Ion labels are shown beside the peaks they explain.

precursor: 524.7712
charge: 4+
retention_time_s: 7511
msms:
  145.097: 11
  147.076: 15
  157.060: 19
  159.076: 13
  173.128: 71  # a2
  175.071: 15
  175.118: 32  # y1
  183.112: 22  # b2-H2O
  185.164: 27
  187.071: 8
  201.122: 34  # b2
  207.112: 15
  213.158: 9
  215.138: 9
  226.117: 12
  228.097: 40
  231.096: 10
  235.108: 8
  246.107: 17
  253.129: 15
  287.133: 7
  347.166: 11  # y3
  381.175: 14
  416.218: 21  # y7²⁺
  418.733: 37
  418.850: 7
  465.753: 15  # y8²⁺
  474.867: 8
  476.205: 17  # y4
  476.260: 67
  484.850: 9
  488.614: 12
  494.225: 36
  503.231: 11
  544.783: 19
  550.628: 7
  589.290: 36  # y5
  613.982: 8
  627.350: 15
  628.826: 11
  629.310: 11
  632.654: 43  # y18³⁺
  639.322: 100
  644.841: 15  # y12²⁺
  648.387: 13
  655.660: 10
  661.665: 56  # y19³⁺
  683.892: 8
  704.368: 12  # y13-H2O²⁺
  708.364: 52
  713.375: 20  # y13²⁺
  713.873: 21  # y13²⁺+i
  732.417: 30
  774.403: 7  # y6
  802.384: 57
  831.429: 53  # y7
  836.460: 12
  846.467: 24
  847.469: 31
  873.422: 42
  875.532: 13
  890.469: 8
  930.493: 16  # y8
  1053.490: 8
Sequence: LSGGDQLHTGTVVGK[Carbamidomethyl]LEGDR (prob. 90%)
Molecular formula: C87H146N28O32
Calculated mass: 2095.0658 Da
Precursor mass error: -4.8 ppm
Cleavages seen: 11 of 19
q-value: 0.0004
Neutral mass: 2095.056 Da

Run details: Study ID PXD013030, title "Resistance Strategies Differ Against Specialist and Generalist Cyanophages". The proteins were cleaved with trypsin. Fragmentation was carried out by HCD, with Q Exactive as the instrument.